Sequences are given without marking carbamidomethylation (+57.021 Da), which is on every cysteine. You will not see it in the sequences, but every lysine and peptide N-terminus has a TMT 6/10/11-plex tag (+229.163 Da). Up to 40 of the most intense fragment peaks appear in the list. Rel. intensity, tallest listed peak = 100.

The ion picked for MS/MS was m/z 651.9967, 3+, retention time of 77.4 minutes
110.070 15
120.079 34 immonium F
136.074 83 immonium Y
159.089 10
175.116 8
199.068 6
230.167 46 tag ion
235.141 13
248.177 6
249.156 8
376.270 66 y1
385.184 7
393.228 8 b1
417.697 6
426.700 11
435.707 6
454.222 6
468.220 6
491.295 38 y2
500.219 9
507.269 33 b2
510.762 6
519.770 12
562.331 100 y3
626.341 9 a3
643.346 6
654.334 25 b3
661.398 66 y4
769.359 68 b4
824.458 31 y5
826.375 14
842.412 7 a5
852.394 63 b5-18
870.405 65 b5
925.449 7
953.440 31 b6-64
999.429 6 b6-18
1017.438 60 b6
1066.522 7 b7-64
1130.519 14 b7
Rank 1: YNFDTM(+15.99)IYVADK
Est. probability: 0.99
Formula: C84[13C]8H138N16[15N]2O26S | Mass error: -14.1 ppm | Explained intensity: 84% | Organism: Mus musculus | Neutral mass: 1952.968 Da | Residues whose order the peaks leave open: none

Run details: The sample was prepared from Mus musculus. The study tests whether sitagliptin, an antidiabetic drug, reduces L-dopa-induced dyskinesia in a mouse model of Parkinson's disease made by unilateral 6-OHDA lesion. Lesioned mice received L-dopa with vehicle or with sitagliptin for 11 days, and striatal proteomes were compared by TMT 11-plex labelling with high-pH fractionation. Experimental condition: run type: fraction series; material: striatum; mixed conditions: vehicle + L-dopa and sitagliptin + L-dopa; fraction: fraction 01. Proteins were proteolysed with trypsin. The measurements used Orbitrap Exploris 240 as the mass spectrometer and HCD for fragmentation.